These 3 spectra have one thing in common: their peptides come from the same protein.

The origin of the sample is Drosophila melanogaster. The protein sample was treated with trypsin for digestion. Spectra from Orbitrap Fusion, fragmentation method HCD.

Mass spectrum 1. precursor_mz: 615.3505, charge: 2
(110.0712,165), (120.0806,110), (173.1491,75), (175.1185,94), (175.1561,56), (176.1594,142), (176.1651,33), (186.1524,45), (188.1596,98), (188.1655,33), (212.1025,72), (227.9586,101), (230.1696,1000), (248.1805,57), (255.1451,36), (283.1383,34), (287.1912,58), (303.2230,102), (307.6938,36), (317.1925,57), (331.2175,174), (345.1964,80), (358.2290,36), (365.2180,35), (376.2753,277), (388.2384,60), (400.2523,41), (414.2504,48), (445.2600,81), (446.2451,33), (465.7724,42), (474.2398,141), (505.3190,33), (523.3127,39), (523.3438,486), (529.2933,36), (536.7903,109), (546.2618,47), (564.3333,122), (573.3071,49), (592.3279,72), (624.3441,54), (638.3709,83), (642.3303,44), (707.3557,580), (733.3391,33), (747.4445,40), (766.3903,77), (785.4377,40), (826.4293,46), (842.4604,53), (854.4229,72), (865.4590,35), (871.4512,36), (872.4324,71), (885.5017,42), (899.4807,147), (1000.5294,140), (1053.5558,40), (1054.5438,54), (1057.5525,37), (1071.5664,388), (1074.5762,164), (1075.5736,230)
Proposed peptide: [+229.1629]-TGGFDFK[+229.1629] - near certain
Annotation: {"cleaved tag": 230.1696, "b5": 707.3557, "y2": 523.3438, "y1": 376.2753, "b1": 331.2175, "y6": 899.4807, "a4": 564.3333, "imm(F)": 120.0806, "a1": 303.2230, "y3": 638.3709, "b3": 445.2600, "b4": 592.3279, "b6": 854.4229, "b2": 388.2384, "y5": 842.4604, "a6": 826.4293, "y4": 785.4377}

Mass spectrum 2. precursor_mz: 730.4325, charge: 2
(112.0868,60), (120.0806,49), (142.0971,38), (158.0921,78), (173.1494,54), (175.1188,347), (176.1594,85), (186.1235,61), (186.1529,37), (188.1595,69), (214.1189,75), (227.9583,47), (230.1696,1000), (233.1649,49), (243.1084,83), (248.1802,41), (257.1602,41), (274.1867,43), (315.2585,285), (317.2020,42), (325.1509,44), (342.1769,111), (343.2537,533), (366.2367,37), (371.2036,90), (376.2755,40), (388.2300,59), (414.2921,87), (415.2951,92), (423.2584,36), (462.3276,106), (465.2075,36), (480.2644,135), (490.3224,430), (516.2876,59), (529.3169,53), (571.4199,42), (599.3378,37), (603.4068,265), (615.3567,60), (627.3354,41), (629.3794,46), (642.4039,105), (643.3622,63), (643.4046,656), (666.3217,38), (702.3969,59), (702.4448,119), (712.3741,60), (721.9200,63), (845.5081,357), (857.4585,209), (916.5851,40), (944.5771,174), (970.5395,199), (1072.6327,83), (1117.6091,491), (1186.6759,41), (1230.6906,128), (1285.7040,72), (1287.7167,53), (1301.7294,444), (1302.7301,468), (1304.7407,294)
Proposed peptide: [+229.1629]-LFIQNVQNVR - near certain
Annotation: {"cleaved tag": 230.1696, "b1": 343.2537, "y9": 1117.6091, "b2": 490.3224, "b5": 845.5081, "y1": 175.1188, "a1": 315.2585, "b3": 603.4068, "y7": 857.4585, "y8": 970.5395, "b6": 944.5771, "int. QNV": 342.1769, "a2": 462.3276, "y3-NH3": 371.2036, "b7": 1072.6327, "int. QN": 243.1084, "y1-NH3": 158.0921, "int. NV": 214.1189, "precursor-NH3++": 721.9200, "int. NV-CO": 186.1235, "imm(R-NH3)": 112.0868, "y5": 615.3567, "y6-NH3": 712.3741, "y4": 516.2876, "y3": 388.2300, "imm(F)": 120.0806, "y2": 274.1867, "y2-NH3": 257.1602, "b8": 1186.6759, "a6": 916.5851}

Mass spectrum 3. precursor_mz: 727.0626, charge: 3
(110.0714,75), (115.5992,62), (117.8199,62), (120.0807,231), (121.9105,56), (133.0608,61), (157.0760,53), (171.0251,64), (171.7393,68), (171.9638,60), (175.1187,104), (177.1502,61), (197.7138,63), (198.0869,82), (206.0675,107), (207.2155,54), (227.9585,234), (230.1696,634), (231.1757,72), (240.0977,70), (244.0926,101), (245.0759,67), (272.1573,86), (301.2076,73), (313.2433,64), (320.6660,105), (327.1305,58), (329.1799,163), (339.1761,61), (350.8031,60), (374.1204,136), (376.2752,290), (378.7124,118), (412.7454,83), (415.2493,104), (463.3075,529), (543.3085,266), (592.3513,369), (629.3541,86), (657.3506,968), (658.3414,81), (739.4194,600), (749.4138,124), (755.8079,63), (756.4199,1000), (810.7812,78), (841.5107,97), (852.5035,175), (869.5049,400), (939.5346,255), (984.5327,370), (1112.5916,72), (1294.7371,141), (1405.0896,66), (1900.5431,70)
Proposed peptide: [+229.1629]-ANQNVIDQQSLFESK[+229.1629] - near certain
Annotation: {"b5": 756.4199, "b4": 657.3506, "cleaved tag": 230.1696, "y4": 739.4194, "y2": 463.3075, "b6": 869.5049, "b7": 984.5327, "y3": 592.3513, "y1": 376.2752, "b3": 543.3085, "y6": 939.5346, "imm(F)": 120.0807, "y5": 852.5035, "int. QSL": 329.1799, "b2": 415.2493, "int. DQ": 244.0926, "a6": 841.5107, "a4": 629.3541, "b1": 301.2076, "cleaved tag isotope": 231.1757, "b8": 1112.5916}

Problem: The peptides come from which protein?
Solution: Presequence protease, mitochondrial (CG3107, Q9V9E3).

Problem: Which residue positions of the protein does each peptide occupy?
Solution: LFIQNVQNVR (599-608), TGGFDFK (667-673), ANQNVIDQQSLFESK (936-950).

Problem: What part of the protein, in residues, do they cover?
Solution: 3% (32 of 1034 residues).